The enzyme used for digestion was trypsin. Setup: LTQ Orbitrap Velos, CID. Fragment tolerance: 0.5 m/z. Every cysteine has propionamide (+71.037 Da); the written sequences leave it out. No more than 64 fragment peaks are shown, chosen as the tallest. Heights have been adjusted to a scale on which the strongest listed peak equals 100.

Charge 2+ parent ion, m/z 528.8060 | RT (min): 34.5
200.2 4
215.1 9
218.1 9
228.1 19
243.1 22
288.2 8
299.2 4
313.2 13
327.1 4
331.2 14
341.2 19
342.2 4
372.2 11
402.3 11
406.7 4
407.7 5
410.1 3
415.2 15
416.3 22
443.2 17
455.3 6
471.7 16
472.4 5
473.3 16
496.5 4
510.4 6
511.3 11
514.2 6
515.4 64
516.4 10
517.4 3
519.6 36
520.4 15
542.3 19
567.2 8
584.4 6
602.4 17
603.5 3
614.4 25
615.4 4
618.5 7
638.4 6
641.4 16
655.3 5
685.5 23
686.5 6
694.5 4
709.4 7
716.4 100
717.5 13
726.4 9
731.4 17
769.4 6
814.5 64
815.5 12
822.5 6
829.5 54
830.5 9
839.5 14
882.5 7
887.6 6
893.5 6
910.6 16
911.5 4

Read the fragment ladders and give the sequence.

Converting the precursor at m/z 528.8060 (2+) to neutral mass gives 1055.597 Da.

Start at 19.018 (water plus a proton) and follow the y series from the C-terminus:
y2 218.1: +199.1 = maybe A + K/Q; order not shown
y3 331.2: +113.1 = L/I
y4 402.3: +71.1 = A
y5 473.3: +71.0 = A
y6 602.4: +129.1 = E
y7 716.4: +114.0 = N
y8 829.5: +113.1 = L/I
MH+ - last y ion: 227.1 = maybe A + R, or K/Q + V, or L/I + N; order not shown

In the b series, reading runs from the N-terminus and begins at a proton (1.007):
b(n) 228.1: +227.1 = maybe A + R, or K/Q + V, or L/I + N; order not shown
b(n) 341.2: +113.1 = L/I
b(n) 455.3: +114.1 = N
b(n) 655.3: +200.0 = maybe A + E, or L/I + S, or T + V; order not shown
b(n) 726.4: +71.1 = A
b(n) 839.5: +113.1 = L/I
b(n) 910.6: +71.1 = A
Taking water and the last b ion from MH+ leaves 128.0 = K/Q

From these steps alone: [227.1 Da]LNEAALA(K/Q). Each L may be isoleucine.

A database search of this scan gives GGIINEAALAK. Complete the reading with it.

227.1 = GGI (calculated 227.127)
Its calculated mass is 1055.598 Da, and the precursor gives 1055.597.

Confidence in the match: 0.99
Identified fragments:
y7 716.4
y8 829.5
precursor-H2O^2 519.6
b4 341.2
b3 228.1
y6 602.4
b10 910.6
y5 473.3
y8^2 415.2
b9 839.5
y3 331.2
a4 or y3-H2O 313.2
y7 13C 717.5
y4 402.3
b8 726.4
y8 13C 830.5
y2 218.1
b8-NH3 709.4
a10 882.5
b7-NH3 638.4
b9-NH3 822.5
b10-NH3 893.5
b5 455.3
b7 655.3
b10 13C 911.5
y6 13C 603.5